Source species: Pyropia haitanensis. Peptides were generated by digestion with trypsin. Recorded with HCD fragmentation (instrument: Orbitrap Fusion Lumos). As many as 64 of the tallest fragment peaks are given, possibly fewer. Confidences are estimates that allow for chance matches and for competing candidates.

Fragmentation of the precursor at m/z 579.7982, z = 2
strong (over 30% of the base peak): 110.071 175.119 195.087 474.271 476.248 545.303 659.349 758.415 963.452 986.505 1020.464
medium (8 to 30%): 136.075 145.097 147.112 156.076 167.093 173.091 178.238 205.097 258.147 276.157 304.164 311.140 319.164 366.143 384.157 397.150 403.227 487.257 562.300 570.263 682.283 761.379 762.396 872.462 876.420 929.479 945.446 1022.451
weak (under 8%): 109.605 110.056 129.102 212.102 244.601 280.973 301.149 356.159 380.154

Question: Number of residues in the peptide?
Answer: 12 residues long.

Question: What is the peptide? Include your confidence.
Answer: ATGGNVNAAVER [99%]

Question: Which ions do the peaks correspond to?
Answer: 145.097 a2 | 173.091 b2 | 175.119 y1 | 212.102 b3-H2O | 304.164 y2 | 384.157 b5-NH3 | 403.227 y3 | 474.271 y4 | 545.303 y5 | 659.349 y6 | 758.415 y7 | 872.462 y8 | 929.479 y9 | 986.505 y10

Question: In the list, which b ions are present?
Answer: b2.

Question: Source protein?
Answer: Uncharacterized protein (I4F81_001853, A0ACC3BNC6, Pyropia yezoensis), residues 605 to 616.

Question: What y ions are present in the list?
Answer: y1, y2, y3, y4, y5, y6, y7, y8, y9 and y10.

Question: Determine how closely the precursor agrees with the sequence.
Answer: We calculate m/z 579.7967, so the error is +2.5 ppm.